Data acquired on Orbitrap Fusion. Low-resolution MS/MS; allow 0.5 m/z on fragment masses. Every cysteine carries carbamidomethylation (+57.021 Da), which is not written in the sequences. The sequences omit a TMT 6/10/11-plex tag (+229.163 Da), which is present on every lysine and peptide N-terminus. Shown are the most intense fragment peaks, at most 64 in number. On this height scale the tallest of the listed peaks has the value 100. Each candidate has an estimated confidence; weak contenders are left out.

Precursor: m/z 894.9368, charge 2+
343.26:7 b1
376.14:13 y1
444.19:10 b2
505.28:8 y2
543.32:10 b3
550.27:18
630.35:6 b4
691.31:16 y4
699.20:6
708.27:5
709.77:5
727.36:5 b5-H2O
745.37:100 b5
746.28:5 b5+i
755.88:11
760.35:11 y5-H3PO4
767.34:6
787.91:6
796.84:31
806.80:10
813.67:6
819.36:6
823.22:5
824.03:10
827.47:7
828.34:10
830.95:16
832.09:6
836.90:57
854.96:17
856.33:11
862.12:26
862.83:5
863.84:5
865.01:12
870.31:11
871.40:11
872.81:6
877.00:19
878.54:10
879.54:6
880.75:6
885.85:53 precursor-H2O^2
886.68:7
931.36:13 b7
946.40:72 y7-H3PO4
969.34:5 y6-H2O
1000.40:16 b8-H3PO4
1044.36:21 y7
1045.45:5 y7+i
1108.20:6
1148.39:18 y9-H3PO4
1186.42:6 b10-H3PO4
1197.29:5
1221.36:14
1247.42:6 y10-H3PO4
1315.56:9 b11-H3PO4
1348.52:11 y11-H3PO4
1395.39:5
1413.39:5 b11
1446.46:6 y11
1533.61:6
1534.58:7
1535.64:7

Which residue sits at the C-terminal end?
Residue: lysine (K).

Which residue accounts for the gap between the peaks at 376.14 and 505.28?
The observed gap, 129.14, agrees with the residue mass of glutamate (E), 129.04.

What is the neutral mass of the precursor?
Evaluating 2 × (m/z − 1.00728) gives 1787.859 Da.

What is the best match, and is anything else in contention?
LTVSDGES[+79.9663]GEEK
Match probability: 99%

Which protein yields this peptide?
Transcriptional regulator ATRX (ATRX, P46100), residues 1345 to 1356.

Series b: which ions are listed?
b1, b2, b3, b4, b5, b7 and b11.

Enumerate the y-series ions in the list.
y1, y2, y4, y7 and y11.

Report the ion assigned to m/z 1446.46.
m/z 1446.46 corresponds to y11, i.e. the last 11 residues (TVSDGESGEEK), charge 1+.